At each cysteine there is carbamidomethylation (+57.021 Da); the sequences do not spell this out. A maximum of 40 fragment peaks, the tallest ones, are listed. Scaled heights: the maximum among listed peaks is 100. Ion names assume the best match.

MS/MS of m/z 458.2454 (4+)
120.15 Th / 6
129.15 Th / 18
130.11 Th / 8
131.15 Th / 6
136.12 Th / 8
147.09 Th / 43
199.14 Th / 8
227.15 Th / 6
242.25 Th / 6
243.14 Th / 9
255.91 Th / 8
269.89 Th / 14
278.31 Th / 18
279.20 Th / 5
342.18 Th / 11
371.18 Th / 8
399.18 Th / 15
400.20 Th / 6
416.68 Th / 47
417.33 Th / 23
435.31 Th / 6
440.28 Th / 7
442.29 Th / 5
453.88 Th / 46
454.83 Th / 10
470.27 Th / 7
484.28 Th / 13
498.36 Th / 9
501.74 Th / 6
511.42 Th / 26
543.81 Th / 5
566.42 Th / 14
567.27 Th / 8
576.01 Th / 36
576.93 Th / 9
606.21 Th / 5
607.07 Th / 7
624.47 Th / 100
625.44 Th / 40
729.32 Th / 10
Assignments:
m/z 147.09: y1+ +K
m/z 511.42: y8++
m/z 576.01: y9++ +E
m/z 624.47: y10++ +P
m/z 416.68: y10+++
m/z 242.25: b2+ +IK
m/z 484.28: b4+ +LE
m/z 243.14: b4++
m/z 129.15: y1-H2O+
m/z 729.32: y12-H2O++
m/z 566.42: b5-NH3+
What it could be: {"IKLEVPEDLRQMCAK": "99%"}
Modifications: only the fixed ones
Formula: C78H136N22O24S2
Calculated monoisotopic mass: 1828.9539 Da
Precursor mass error: -0.8 ppm
Matched intensity: 50%
Bond coverage: 6 of 14
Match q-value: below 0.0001
Source protein: Fragile X messenger ribonucleoprotein 1 (Fmr1, P35922)
Species: Mus musculus
Stretches of unproven order: I1-K2, L3-E4, D8-A14

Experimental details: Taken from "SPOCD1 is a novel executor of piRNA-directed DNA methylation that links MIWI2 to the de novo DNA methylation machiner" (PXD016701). Organism of origin: Mus musculus. The study asks how the piRNA-guided protein MIWI2 directs de novo DNA methylation of young transposable elements in male foetal germ cells. Anti-HA affinity purifications from foetal testes of mice carrying HA-tagged SPOCD1 were compared with the same purification from wild-type testes to find SPOCD1-associated proteins, with lysates treated with benzonase. The sample: material: foetal testis; time: embryonic day 16.5; genotype: wild type; treatment: benzonase; extract: anti-HA immunoprecipitation. The proteins were cleaved with trypsin. The mass spectrometer used was Orbitrap Fusion Lumos, with HCD as the fragmentation method. Low-resolution MS/MS; allow 0.5 m/z on fragment masses.